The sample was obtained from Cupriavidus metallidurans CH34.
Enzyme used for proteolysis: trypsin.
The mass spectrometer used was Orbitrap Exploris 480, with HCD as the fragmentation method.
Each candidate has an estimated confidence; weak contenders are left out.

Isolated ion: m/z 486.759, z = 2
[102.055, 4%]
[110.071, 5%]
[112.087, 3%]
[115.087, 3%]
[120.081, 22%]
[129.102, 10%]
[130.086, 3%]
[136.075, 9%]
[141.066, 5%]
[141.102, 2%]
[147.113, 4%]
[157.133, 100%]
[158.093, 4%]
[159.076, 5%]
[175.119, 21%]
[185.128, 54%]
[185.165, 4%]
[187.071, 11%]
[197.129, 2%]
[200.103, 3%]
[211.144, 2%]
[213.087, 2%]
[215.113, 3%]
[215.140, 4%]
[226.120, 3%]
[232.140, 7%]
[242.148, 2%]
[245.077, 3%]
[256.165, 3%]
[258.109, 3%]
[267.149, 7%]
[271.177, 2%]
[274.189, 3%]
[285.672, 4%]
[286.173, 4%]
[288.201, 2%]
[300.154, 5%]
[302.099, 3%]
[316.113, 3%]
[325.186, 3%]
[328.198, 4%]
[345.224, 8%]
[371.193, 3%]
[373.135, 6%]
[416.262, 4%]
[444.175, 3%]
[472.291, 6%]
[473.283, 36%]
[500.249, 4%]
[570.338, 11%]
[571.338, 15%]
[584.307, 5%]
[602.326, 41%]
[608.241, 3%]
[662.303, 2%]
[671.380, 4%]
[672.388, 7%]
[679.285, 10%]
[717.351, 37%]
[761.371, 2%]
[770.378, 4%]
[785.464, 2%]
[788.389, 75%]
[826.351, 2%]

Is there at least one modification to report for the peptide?
No modifications to list.

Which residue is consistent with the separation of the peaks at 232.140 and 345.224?
A residue mass of 113.084, that of leucine or isoleucine (L/I), matches the observed gap of 113.084.

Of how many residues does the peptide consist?
10 amino acid residues.

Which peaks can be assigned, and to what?
175.119 [y1], 232.140 [y2], 345.224 [y3], 416.262 [y4], 473.283 [y5], 602.326 [y6], 717.351 [y7], 788.389 [y8], 185.128 [b2], 256.165 [b3], 371.193 [b4], 158.093 [y1-NH3], 215.113 [y2-NH3], 328.198 [y3-NH3], 770.378 [y8-H2O], 157.133 [a2], 159.076 [int(AD-CO)], 187.071 [int(AD)], 242.148 [int(GAI)], 245.077 [int(DE)], 258.109 [int(EGA)], 300.154 [int(LAD)], 302.099 [int(DEG)], 316.113 [int(ADE)], 373.135 [int(ADEG)], 102.055 [immonium E], 112.087 [immonium R-NH3]

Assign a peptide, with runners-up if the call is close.
ALADEGAIGR [confident]